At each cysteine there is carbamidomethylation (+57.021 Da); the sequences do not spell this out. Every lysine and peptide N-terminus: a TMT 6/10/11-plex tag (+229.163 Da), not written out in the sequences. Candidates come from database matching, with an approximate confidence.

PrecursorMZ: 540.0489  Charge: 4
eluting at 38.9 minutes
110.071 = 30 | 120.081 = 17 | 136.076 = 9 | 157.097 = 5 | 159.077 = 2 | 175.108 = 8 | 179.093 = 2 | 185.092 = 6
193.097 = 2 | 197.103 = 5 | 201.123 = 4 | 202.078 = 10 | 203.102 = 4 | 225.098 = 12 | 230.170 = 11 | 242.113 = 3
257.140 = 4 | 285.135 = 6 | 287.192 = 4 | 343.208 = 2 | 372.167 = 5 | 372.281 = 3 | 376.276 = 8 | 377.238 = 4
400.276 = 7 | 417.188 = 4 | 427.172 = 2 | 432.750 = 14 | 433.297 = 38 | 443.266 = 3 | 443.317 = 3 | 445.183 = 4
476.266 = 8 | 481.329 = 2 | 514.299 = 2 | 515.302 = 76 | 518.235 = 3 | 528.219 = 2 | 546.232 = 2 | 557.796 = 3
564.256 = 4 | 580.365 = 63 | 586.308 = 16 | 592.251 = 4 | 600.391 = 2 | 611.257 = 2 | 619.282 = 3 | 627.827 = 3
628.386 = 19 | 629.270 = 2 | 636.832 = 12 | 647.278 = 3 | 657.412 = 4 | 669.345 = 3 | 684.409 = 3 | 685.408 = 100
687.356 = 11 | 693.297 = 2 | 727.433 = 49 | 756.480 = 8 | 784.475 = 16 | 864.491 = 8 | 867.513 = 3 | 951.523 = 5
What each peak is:
y1 +K 376.276
y2 +G 433.297
y3 +F 580.365
y4 +F 727.433
y5 +H 864.491
y5(2+) 432.750
y6 +S 951.523
y6(2+) 476.266
y7(2+) +Y 557.796
y8(2+) +G 586.308
y9(2+) +T 636.832
y10(2+) +T 687.356
b1 +G 287.192
b2 +L 400.276
b3 +D 515.302
b4 +L 628.386
b5 +G 685.408
b6 +V 784.475
y9-18(2+) 627.827
b7-18 867.513
a2 372.281
a4 600.391
a5 657.412
a6 756.480
int GV 157.097
int TG 159.077
int TT-28 175.108
int TT-18 185.092
int SH-28 197.103
int VT 201.123
int TT 203.102
int SH 225.098
int HF-28 257.140
int HF 285.135
int SHF 372.167
int GYSH 445.183
immonium H 110.071
immonium F 120.081
immonium Y 136.076
cleaved tag 230.170
Candidate sequences:
  GLDLGVTTGYSHFFGK, probability 99%
Elemental formula: C95[13C]8H155N21[15N]2O27 | Precursor error: -0.3 ppm | Order taken from the database: none

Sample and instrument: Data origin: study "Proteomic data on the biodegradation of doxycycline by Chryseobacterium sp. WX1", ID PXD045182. The sample comes from Chryseobacterium sp. P567. Sample conditions: strain: WX1; material: cells; time: 24 h; medium: doxycycline degradation medium. Proteins were digested with trypsin. The measurements used Orbitrap Exploris 480 as the mass spectrometer and HCD for fragmentation.